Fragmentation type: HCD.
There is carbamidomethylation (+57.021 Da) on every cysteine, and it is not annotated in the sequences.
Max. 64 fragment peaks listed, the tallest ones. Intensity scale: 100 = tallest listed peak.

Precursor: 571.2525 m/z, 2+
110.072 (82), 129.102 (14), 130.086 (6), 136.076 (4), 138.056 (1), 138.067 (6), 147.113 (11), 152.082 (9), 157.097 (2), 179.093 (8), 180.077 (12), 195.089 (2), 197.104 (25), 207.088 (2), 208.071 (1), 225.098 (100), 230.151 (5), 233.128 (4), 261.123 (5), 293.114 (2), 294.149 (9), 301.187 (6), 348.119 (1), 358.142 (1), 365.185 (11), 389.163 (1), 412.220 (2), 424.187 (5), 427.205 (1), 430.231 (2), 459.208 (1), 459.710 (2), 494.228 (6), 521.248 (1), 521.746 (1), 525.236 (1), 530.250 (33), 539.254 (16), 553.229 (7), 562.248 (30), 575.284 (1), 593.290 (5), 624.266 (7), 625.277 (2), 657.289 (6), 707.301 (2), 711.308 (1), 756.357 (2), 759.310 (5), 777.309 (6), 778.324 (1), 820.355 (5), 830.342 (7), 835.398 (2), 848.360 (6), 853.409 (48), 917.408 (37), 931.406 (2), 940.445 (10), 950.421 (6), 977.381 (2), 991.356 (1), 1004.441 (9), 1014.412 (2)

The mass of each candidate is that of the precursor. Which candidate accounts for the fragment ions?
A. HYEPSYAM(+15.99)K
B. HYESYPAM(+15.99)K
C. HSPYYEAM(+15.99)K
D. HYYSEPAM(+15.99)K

Choose C, HSPYYEAM(+15.99)K.

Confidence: 0.99
Assignments:
| m/z | ion |
|---|---|
| 110.072 | imm(H) |
| 129.102 | y1-H2O |
| 130.086 | y1-NH3 |
| 136.076 | imm(Y) |
| 147.113 | y1 |
| 197.104 | a2 |
| 207.088 | b2-H2O |
| 225.098 | b2 |
| 230.151 | y2-CH4SO |
| 233.128 | internal PY-CO |
| 261.123 | internal PY |
| 293.114 | internal YE |
| 294.149 | y2 |
| 301.187 | y3-CH4SO |
| 365.185 | y3 |
| 389.163 | b6(2+) |
| 424.187 | internal PYY |
| 427.205 | y7-CH4SO(2+) |
| 430.231 | y4-CH4SO |
| 459.208 | y7(2+) |
| 494.228 | y4 |
| 539.254 | precursor-CH4SO(2+) |
| 553.229 | internal PYYE |
| 562.248 | precursor-H2O(2+) |
| 593.290 | y5-CH4SO |
| 624.266 | internal PYYEA |
| 657.289 | y5 |
| 756.357 | y6-CH4SO |
| 759.310 | b6-H2O |
| 820.355 | y6 |
| 830.342 | b7-H2O |
| 848.360 | b7 |
| 853.409 | y7-CH4SO |
| 917.408 | y7 |
| 940.445 | y8-CH4SO |
| 977.381 | b8-H2O |
| 1004.441 | y8 |